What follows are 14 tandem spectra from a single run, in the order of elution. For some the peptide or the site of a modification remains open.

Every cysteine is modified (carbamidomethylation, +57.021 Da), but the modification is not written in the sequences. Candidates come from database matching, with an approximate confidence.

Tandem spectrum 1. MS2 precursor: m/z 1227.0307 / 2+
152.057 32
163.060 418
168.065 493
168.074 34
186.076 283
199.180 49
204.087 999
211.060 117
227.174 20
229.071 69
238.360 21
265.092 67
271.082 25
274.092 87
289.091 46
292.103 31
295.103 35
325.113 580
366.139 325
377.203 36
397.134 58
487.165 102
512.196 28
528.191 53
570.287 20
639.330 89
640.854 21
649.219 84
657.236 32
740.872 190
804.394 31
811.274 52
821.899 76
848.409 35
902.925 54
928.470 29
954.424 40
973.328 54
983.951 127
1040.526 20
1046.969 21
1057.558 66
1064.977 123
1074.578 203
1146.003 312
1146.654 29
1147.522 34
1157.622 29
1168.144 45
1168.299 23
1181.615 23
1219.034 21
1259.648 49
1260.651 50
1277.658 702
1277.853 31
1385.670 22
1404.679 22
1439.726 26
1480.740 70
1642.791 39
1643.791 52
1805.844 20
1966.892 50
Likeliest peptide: LIDNNKTEK, glycosylated (about 1378 Da of glycan, composition uncertain), 90%
Peak identities: y3 = 377.20 | y7 = 848.41 | b2 = 227.17 | b5 = 570.29 | b8 = 928.47 | a2 = 199.18 | oxonium HexNAc-2H2O = 168.07 | oxonium HexNAc-H2O = 186.08 | oxonium HexNAc = 204.09 | oxonium HexHexNAc = 366.14 | oxonium Hex2HexNAc = 528.19 | Y1++ = 639.33 | Y2++ = 740.87 | Y3++ = 821.90 | Y4++ = 902.93 | Y5++ = 983.95 | Y0 = 1074.58 | Y1 = 1277.66 | Y2 = 1480.74 | Y3 = 1642.79 | Y5 = 1966.89 | Y3 isotope = 1643.79

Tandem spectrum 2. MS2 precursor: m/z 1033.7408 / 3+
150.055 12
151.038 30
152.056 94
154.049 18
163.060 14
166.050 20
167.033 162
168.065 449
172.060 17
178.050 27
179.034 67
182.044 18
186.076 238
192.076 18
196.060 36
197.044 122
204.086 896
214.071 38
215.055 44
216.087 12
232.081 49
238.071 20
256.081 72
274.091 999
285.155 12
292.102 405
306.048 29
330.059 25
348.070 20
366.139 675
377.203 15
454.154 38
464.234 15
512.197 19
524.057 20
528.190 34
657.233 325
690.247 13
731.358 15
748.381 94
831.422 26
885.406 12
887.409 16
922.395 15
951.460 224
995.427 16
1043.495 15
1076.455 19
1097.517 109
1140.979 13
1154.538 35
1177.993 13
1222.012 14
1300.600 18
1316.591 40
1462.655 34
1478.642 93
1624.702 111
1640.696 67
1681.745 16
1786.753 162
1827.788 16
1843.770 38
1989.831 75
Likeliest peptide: GN[Glycan:HexNAc4Hex5Fuc1NeuAc2]LSTEK, 90%
Peak identities: y3 = 377.20 | y4 = 464.23 | b3 = 285.16 | oxonium HexNAc-2H2O = 168.07 | oxonium HexNAc-H2O = 186.08 | oxonium HexNAc = 204.09 | oxonium NeuAc-H2O = 274.09 | oxonium NeuAc = 292.10 | oxonium HexHexNAc = 366.14 | oxonium HexHexNAcFuc = 512.20 | oxonium Hex2HexNAc = 528.19 | oxonium HexHexNAcNeuAc = 657.23 | Y0 = 748.38 | Y1 = 951.46 | Y1+Fuc = 1097.52 | Y2 = 1154.54 | Y2+Fuc = 1300.60 | Y3 = 1316.59 | Y4 = 1478.64 | Y5 = 1640.70

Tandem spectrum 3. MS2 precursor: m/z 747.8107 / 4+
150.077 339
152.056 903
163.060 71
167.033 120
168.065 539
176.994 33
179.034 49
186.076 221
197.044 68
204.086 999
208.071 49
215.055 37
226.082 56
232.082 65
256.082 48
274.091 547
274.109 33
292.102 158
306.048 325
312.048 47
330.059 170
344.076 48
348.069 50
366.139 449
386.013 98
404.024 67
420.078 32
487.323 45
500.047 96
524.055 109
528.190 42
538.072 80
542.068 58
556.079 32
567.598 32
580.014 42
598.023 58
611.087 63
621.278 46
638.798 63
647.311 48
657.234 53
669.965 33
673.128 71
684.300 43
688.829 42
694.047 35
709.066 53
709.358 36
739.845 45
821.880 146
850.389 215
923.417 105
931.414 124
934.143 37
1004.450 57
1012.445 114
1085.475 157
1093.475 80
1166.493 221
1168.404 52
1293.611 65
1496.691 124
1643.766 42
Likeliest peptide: no peptide assigned

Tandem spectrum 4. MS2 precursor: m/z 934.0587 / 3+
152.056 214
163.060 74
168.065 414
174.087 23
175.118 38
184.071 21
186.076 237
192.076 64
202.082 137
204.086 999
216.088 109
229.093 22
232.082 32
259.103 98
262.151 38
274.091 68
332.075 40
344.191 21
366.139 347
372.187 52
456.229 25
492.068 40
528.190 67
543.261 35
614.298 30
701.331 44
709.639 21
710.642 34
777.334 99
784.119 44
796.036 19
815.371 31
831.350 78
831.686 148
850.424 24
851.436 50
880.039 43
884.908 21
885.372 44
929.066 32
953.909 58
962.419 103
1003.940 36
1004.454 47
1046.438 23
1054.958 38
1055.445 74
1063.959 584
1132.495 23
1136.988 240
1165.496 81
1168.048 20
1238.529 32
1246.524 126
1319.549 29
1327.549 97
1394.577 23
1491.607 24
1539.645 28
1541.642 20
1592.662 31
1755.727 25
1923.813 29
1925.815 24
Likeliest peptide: NSGLYTCQANNSASGHSR plus an N-glycan near 876 Da; its composition is open, 90%
Peak identities: y1 = 175.12 | y2 = 262.15 | y4 = 456.23 | y5 = 543.26 | y6 = 614.30 | y7 = 701.33 | y8 = 815.37 | b2 = 202.08 | b3 = 259.10 | b4 = 372.19 | b2-H2O = 184.07 | a2 = 174.09 | a4 = 344.19 | oxonium HexNAc-2H2O = 168.07 | oxonium HexNAc-H2O = 186.08 | oxonium HexNAc = 204.09 | oxonium HexHexNAc = 366.14 | oxonium Hex2HexNAc = 528.19 | Y1+++ = 709.64 | Y2+++ = 777.33 | Y3+++ = 831.35 | Y4+++ = 885.37 | Y0++ = 962.42 | Y1++ = 1063.96 | Y1+Fuc++ = 1136.99 | Y2++ = 1165.50 | Y2+Fuc++ = 1238.53 | Y3++ = 1246.52 | Y4++ = 1327.55 | int. NN = 229.09 | Y3+++ isotope = 831.69

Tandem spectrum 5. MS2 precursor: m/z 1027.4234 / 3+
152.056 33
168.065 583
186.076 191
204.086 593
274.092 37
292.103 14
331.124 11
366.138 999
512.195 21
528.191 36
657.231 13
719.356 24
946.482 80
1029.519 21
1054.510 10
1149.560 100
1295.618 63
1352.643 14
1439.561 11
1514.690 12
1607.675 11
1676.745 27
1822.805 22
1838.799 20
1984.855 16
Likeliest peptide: unknown

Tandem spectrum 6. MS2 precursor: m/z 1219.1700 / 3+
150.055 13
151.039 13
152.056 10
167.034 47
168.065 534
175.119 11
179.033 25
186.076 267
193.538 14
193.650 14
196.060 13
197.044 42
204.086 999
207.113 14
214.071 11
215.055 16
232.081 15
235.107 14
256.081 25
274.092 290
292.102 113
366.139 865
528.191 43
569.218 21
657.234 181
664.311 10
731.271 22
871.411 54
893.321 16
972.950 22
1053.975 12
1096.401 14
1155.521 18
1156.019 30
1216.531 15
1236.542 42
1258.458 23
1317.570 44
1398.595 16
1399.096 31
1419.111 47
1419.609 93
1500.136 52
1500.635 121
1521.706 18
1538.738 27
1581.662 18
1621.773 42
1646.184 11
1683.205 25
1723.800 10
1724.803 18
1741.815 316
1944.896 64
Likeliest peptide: AYVCGIQNSVSAN[Glycan:HexNAc5Hex5NeuAc1]R, 90%
Peak identities: y1 = 175.12 | b2 = 235.11 | b6 = 664.31 | a2 = 207.11 | oxonium HexNAc-2H2O = 168.07 | oxonium HexNAc-H2O = 186.08 | oxonium HexNAc = 204.09 | oxonium NeuAc-H2O = 274.09 | oxonium NeuAc = 292.10 | oxonium HexHexNAc = 366.14 | oxonium Hex2HexNAc = 528.19 | oxonium HexHexNAcNeuAc = 657.23 | Y1++ = 871.41 | Y2++ = 972.95 | Y3++ = 1053.98 | Y0 = 1538.74 | Y1 = 1741.82 | Y2 = 1944.90

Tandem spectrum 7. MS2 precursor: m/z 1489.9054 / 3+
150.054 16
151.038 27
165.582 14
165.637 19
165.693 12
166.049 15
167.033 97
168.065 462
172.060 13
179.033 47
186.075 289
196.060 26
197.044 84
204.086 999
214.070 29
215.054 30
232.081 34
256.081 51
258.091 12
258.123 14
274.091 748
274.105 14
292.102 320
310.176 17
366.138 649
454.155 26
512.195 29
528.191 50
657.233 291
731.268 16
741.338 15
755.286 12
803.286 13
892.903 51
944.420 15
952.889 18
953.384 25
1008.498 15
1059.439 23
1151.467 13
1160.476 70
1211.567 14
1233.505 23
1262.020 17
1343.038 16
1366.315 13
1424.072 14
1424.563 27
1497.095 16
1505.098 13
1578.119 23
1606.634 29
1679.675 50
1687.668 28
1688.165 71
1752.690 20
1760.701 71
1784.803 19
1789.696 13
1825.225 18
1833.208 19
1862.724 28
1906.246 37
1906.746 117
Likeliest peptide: AWGTPCEM[Oxidation]CPAVN[Glycan:HexNAc4Hex5Fuc1NeuAc2]TSEYK, 90%
Peak identities: y2 = 310.18 | y6 = 741.34 | y9 = 1008.50 | b2 = 258.12 | b16-H2O = 1789.70 | oxonium HexNAc-2H2O = 168.07 | oxonium HexNAc-H2O = 186.08 | oxonium HexNAc = 204.09 | oxonium NeuAc-H2O = 274.09 | oxonium NeuAc = 292.10 | oxonium HexHexNAc = 366.14 | oxonium HexHexNAcFuc = 512.20 | oxonium Hex2HexNAc = 528.19 | oxonium HexHexNAcNeuAc = 657.23 | Y1++ = 1160.48 | Y1+Fuc++ = 1233.51 | Y2++ = 1262.02 | Y3++ = 1343.04 | Y4++ = 1424.07 | Y5++ = 1505.10 | int. PC = 258.09 | Y4++ isotope = 1424.56

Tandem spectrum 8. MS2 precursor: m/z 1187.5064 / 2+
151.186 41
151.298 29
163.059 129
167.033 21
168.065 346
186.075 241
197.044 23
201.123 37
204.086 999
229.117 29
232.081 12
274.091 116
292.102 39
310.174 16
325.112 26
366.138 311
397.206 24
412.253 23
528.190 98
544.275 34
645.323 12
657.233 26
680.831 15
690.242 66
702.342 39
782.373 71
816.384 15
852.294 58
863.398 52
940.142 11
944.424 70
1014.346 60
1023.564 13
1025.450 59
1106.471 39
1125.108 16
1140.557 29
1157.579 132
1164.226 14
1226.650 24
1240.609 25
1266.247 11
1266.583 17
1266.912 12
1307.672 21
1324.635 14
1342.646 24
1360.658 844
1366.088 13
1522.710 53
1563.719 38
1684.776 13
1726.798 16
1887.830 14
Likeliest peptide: DILNGTFSYK plus an N-glycan near 1216 Da; its composition is open, 90%
Peak identities: y2 = 310.17 | y3 = 397.21 | y4 = 544.28 | y5 = 645.32 | y6 = 702.34 | y7 = 816.38 | b2 = 229.12 | a2 = 201.12 | oxonium HexNAc-2H2O = 168.07 | oxonium HexNAc-H2O = 186.08 | oxonium HexNAc = 204.09 | oxonium HexHexNAc = 366.14 | oxonium Hex2HexNAc = 528.19 | Y1++ = 680.83 | Y2++ = 782.37 | Y3++ = 863.40 | Y4++ = 944.42 | Y5++ = 1025.45 | Y0 = 1157.58 | Y1 = 1360.66 | Y4 = 1887.83

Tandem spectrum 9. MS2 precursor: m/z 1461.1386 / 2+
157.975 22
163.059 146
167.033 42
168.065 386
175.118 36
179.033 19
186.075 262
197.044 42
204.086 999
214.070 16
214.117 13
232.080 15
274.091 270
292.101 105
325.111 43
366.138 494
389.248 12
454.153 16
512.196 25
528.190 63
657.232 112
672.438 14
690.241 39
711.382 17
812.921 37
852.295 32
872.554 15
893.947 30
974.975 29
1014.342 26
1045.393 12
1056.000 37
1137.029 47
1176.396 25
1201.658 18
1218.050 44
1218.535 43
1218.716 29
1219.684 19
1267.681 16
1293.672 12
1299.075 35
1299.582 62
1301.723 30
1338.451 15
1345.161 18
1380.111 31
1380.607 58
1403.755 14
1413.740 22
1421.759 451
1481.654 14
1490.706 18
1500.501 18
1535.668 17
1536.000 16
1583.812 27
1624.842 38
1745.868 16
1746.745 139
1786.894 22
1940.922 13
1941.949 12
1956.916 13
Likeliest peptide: TNMSLGLILTR carrying about 1703 Da of N-glycan of unsettled composition, 90%
Peak identities: y1 = 175.12 | y3 = 389.25 | y6 = 672.44 | y8 = 872.55 | oxonium HexNAc-2H2O = 168.07 | oxonium HexNAc-H2O = 186.08 | oxonium HexNAc = 204.09 | oxonium HexHexNAc = 366.14 | oxonium Hex2HexNAc = 528.19 | Y1++ = 711.38 | Y2++ = 812.92 | Y3++ = 893.95 | Y4++ = 974.98 | Y5++ = 1056.00 | Y1 = 1421.76 | Y2 = 1624.84 | Y3 = 1786.89

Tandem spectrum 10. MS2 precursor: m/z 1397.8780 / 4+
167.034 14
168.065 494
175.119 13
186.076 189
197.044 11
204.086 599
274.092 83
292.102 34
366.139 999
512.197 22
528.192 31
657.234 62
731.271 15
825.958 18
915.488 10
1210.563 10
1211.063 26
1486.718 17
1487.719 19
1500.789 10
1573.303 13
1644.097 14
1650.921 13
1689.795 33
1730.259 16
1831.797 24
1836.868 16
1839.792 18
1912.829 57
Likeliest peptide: none found

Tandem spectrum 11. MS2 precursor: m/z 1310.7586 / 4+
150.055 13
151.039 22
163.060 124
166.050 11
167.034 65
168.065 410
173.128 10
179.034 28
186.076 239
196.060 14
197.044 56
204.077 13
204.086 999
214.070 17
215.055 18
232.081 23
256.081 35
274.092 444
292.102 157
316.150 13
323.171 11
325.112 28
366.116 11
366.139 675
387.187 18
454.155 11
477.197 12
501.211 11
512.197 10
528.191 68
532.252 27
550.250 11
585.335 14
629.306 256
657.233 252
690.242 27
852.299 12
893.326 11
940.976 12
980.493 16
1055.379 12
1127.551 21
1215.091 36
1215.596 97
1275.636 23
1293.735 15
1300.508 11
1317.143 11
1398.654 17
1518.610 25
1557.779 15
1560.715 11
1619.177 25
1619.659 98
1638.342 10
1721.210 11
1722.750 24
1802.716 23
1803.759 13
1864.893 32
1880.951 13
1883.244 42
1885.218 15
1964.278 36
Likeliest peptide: not identified

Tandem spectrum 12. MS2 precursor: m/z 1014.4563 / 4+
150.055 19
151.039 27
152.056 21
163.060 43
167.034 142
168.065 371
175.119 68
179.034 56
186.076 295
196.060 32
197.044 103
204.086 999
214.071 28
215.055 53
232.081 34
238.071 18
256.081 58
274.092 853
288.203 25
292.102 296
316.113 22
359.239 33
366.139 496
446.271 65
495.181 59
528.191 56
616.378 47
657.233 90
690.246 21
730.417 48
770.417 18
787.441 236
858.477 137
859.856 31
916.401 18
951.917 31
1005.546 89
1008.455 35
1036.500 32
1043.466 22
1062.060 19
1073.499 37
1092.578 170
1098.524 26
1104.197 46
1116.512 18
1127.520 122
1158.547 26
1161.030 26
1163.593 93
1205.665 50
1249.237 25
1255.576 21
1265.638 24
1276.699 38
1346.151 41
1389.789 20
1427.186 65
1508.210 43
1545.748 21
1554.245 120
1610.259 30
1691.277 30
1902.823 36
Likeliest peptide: ADEATTQKQSGEDNQDLAISFAGNGLSALR plus O-linked sugar of composition HexNAc1Hex1NeuAc2 (+947.323 Da), site not determined, 90%
Peak identities: y1 = 175.12 | y2 = 288.20 | y3 = 359.24 | y4 = 446.27 | y6 = 616.38 | y7 = 730.42 | y8 = 787.44 | y9 = 858.48 | y10 = 1005.55 | y11 = 1092.58 | y12 = 1205.67 | y13 = 1276.70 | y14 = 1389.79 | b3 = 316.11 | b16++ = 859.86 | b17++ = 916.40 | b18 = 1902.82 | b18++ = 951.92 | b19++ = 1008.46 | b22++ = 1161.03 | y8-NH3 = 770.42 | b10-NH3 = 1043.47 | b21-H2O++ = 1116.51 | oxonium HexNAc-2H2O = 168.07 | oxonium HexNAc-H2O = 186.08 | oxonium HexNAc = 204.09 | oxonium NeuAc-H2O = 274.09 | oxonium NeuAc = 292.10 | oxonium HexHexNAc = 366.14 | oxonium HexHexNAcNeuAc = 657.23 | Y0+++ = 1036.50 | Y1+++ = 1104.20 | Y0++ = 1554.25

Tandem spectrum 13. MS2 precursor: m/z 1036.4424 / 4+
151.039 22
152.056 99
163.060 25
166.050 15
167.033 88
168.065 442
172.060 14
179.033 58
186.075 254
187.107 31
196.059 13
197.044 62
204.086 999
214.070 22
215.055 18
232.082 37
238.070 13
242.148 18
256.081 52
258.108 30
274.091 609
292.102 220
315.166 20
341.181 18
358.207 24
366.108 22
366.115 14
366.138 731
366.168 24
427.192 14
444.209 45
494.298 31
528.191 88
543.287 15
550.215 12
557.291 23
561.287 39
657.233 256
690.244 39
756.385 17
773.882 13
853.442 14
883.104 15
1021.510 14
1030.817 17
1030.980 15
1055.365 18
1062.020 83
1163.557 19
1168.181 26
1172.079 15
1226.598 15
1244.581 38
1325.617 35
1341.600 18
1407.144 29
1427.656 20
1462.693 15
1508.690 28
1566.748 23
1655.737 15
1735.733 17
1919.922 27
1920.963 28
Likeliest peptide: SVQEIQATFFYFTPNK carrying about 2223 Da of N-glycan of unsettled composition, 90%
Peak identities: y3 = 358.21 | b2 = 187.11 | b3 = 315.17 | b4 = 444.21 | b5 = 557.29 | b7 = 756.39 | y3-NH3 = 341.18 | oxonium HexNAc-2H2O = 168.07 | oxonium HexNAc-H2O = 186.08 | oxonium HexNAc = 204.09 | oxonium HexHexNAc = 366.14 | oxonium Hex2HexNAc = 528.19 | Y1++ = 1062.02 | Y2++ = 1163.56 | Y3++ = 1244.58 | Y4++ = 1325.62 | int. IQ = 242.15 | int. QE = 258.11

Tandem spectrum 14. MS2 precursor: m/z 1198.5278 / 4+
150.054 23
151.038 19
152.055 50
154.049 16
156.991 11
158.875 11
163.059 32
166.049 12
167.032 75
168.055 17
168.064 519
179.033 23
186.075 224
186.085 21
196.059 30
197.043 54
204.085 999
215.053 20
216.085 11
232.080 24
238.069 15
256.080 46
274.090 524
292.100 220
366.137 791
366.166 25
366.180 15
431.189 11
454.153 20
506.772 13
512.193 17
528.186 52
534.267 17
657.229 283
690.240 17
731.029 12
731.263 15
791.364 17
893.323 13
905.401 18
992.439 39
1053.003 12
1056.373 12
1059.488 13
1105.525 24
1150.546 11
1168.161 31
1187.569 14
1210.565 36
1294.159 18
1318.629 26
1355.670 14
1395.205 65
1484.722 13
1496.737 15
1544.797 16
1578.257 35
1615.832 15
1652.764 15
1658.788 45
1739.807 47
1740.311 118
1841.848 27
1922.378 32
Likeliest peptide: GTGNDTVLNVALLNVISNQECNIK with an N-glycan of about 2205 Da, composition not settled, 90%
Peak identities: y4 = 534.27 | y6 = 791.36 | y7 = 905.40 | y8 = 992.44 | y9 = 1105.53 | y11 = 1318.63 | y13 = 1544.80 | y14 = 1615.83 | y10-NH3 = 1187.57 | oxonium HexNAc-2H2O = 168.06 | oxonium HexNAc-H2O = 186.08 | oxonium HexNAc = 204.09 | oxonium NeuAc-H2O = 274.09 | oxonium NeuAc = 292.10 | oxonium HexHexNAc = 366.14 | oxonium Hex2HexNAc = 528.19 | oxonium HexHexNAcNeuAc = 657.23 | Y2++ = 1496.74 | Y4++ = 1658.79 | Y5++ = 1739.81 | Y5++ isotope = 1740.31

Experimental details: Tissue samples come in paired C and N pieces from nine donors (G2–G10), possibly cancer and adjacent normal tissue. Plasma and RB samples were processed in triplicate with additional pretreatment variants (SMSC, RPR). The digesting enzyme was trypsin. Peptides were fragmented with HCD.